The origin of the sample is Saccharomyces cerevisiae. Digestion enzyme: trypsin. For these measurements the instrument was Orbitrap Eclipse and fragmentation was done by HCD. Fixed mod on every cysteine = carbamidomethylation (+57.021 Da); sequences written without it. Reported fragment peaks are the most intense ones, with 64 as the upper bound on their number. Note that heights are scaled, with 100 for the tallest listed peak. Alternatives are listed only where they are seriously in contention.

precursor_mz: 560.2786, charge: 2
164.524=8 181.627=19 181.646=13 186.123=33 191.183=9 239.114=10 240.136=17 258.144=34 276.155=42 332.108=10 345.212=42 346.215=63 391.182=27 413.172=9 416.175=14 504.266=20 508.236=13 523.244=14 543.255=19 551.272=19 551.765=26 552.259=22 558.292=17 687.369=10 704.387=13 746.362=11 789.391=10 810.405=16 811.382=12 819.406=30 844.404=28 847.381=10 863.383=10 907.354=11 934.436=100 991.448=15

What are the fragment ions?
276.16 y2
391.18 y3
504.27 y4
704.39 y6
819.41 y7
934.44 y8
186.12 b2
416.18 b4
844.40 b8
258.14 y2-H2O
551.27 prec-H2O 2+
551.77 prec-NH3 2+
332.11 internal DDT

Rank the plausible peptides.
1. GKDDTVIDEK [0.99]